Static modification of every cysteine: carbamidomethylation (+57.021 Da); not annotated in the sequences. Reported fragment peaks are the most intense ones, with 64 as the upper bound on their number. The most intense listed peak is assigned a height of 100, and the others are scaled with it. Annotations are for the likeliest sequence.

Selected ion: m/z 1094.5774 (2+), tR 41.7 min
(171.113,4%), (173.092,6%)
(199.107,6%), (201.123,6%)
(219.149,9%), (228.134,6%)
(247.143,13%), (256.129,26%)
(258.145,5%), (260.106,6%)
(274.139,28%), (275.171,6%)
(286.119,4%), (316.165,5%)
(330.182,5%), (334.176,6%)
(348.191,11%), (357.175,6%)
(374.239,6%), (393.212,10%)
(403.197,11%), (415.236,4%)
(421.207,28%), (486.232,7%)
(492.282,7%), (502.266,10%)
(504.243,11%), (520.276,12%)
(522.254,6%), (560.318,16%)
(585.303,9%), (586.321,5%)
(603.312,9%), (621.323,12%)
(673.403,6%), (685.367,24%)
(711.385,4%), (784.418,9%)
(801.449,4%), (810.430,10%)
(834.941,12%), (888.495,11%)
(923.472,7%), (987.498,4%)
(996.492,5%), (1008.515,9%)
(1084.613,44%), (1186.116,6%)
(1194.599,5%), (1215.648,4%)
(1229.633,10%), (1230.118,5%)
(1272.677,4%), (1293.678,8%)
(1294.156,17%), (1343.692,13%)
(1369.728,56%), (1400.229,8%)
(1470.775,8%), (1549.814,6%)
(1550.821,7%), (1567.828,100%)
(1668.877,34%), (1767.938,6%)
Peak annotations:
275.171	y2
374.239	y3
560.318	y4
673.403	y5
888.495	y7
1084.613	y9
1215.648	y10
1272.677	y11
1369.728	y12
685.367	y12^2
1470.775	y13
1567.828	y14
784.418	y14^2
1668.877	y15
834.941	y15^2
1767.938	y16
274.139	b3
421.207	b4
520.276	b5
621.323	b6
258.145	y2-NH3
1549.814	y14-H2O
256.129	b3-H2O
403.197	b4-H2O
502.266	b5-H2O
603.312	b6-H2O
393.212	a4
492.282	a5
171.113	internal TP-CO
199.107	internal TP
201.123	internal VT
219.149	internal VF-CO
228.134	internal VQ
247.143	internal VF
286.119	internal PGM
316.165	internal SVF-H2O
330.182	internal FVT-H2O
334.176	internal SVF
348.191	internal FVT
711.385	internal PVSQIW
1550.821	y14-H2O isotope
Rank 1: SSVFVTPTPGMPVSQIWVQK
Estimated confidence: 0.99
Modifications: none; Molecular formula: C101H158N24O28S; Calculated monoisotopic mass: 2187.1398 Da; Bonds covered: 14 of 19; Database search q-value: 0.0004; Precursor neutral mass: 2187.140 Da

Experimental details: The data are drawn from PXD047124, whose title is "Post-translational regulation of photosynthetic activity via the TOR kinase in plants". The sample analysed here came from Nicotiana benthamiana. The sample: material: leaf; treatment: AZD-8055 (TOR inhibitor); dose: 10 µM. Digestion enzyme: trypsin. Instrument = Q Exactive; fragmentation = HCD.